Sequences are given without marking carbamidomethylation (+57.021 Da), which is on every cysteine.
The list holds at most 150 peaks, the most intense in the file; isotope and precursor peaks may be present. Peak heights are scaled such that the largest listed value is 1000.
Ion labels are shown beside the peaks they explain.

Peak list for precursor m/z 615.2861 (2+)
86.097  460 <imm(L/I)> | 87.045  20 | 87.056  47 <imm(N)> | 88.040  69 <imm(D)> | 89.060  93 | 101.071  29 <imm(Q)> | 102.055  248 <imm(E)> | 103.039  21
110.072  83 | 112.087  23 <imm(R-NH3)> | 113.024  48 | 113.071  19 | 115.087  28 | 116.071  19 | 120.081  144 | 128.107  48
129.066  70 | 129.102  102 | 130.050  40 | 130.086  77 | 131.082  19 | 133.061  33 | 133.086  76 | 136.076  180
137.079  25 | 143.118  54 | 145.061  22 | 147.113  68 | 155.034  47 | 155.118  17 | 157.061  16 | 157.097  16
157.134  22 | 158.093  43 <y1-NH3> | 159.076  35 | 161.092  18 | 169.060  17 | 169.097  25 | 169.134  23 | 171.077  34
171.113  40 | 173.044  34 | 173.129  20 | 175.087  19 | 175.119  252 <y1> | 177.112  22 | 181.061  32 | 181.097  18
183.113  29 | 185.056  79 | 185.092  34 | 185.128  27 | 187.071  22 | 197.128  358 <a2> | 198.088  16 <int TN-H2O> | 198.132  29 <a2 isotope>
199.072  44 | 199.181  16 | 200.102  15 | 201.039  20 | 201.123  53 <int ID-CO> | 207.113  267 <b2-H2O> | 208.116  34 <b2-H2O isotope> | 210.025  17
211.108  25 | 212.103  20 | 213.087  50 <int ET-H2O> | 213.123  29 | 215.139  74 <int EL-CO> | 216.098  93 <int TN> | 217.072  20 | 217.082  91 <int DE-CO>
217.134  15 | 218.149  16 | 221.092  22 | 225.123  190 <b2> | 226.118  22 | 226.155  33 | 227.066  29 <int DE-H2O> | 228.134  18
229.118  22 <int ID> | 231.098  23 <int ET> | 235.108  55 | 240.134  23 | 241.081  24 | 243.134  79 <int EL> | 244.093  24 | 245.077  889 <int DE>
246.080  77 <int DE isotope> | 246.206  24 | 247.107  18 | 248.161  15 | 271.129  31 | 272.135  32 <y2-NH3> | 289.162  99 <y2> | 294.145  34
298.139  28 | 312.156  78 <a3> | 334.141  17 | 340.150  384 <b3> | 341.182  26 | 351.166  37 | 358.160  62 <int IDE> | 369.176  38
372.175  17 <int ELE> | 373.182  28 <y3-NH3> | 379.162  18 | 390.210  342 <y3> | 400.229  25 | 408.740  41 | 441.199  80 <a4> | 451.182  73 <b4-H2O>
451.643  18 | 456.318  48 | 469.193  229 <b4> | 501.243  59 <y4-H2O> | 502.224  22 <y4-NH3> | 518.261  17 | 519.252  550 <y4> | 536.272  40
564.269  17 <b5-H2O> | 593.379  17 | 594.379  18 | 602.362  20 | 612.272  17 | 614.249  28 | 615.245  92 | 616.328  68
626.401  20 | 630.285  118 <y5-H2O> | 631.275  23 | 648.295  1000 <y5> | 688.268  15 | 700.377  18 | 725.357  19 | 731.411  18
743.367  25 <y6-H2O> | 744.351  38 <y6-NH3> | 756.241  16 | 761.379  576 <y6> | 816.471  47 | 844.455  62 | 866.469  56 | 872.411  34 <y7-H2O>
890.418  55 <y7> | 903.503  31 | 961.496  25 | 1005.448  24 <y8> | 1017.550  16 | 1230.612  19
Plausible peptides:
  (pyro)-QIDELEETNR	0.99
Mods: cyclisation to pyroglutamate on the N-terminus
Precursor error: +0.4 ppm
Share of listed intensity explained: 68%
Cleavages seen: 8 of 9
Neutral mass: 1228.558 Da
Stretches of unproven order: Q1-I2

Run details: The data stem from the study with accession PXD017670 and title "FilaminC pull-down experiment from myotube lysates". Species in the dataset: Homo sapiens and Mus musculus. The sample: strain: C2 myotubes; material: myotube lysate pull-down eluate (gel band). Enzyme used for proteolysis: trypsin. The mass spectrometer used for acquisition was Q Exactive. The software merged each recognised isotope cluster into one peak at charge 1.